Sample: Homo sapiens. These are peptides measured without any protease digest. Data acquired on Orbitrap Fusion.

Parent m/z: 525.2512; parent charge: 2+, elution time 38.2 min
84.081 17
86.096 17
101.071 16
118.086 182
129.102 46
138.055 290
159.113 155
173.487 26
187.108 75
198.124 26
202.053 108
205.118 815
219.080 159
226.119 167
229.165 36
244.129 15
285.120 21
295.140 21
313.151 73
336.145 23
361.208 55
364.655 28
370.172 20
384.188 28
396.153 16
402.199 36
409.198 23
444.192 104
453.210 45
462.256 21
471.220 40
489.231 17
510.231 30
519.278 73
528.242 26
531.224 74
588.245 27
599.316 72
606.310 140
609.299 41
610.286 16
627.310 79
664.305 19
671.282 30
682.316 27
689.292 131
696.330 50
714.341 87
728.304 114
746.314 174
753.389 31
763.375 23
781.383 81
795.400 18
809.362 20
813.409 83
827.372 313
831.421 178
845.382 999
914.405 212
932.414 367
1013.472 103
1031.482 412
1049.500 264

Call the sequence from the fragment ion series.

The precursor appears at m/z 525.2512 with charge 2+; its neutral mass is 1048.488 Da.

y ladder, read from the C-terminal end, beginning with water plus a proton (19.018):
y1 118.086: +99.068 = V
y2 205.118: +87.032 = S
y? 361.208: +156.090 = perhaps R, or G + V (order unknown)
y? 462.256: +101.048 = T
y? 519.278: +57.022 = G
y? 606.310: +87.032 = S
y? 831.421: +225.111 = perhaps P + Q (order unknown)
Spacing between the final y ion and MH+: 218.07 = perhaps A + M(+15.99), or M + S (order unknown)

b ladder, starting at 1.007 for a proton, read from the N-terminus:
b2 219.080: +218.073 = perhaps A + M(+15.99), or M + S (order unknown)
b4 444.192: +225.112 = perhaps P + Q (order unknown)
b5 531.224: +87.032 = S
b6 588.245: +57.021 = G
b7 689.292: +101.047 = T
b8 746.314: +57.022 = G
b9 845.382: +99.068 = V
b10 932.414: +87.032 = S
The last b ion falls 99.07 short of MH+ minus water, which corresponds to V

Putting the steps together: {218.073}{225.112}SGTGVSV. This is not a full sequence.

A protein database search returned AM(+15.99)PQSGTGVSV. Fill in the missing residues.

- AM(+15.99): calculated 218.073, observed 218.073
- PQ: calculated 225.111, observed 225.112
Whole peptide: calculated 1048.486 Da, measured 1048.488.

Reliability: 99%
Identified fragments: immonium Q 101.071, y1+ 118.086, y2-H2O+ 187.108, internal-PQ-CO 198.124, y2+ 205.118, b2+ 219.080, internal-PQ 226.119, internal-GVS 244.129, internal-PQS-H2O 295.140, internal-PQS 313.151, y4+ 361.208, internal-PQSG 370.172, b4+ 444.192, y5+ 462.256, internal-PQSGT 471.220, y6+ 519.278, internal-PQSGTG 528.242, b5+ 531.224, b6+ 588.245, y7+ 606.310, b7-H2O+ 671.282, b8-CH4SO+ 682.316, b7+ 689.292, b8-H2O+ 728.304, b8+ 746.314, b9-CH4SO+ 781.383, y9-H2O+ 813.409, b9-H2O+ 827.372, y9+ 831.421, b9+ 845.382, b10-H2O+ 914.405, b10+ 932.414, precursor+ 1049.500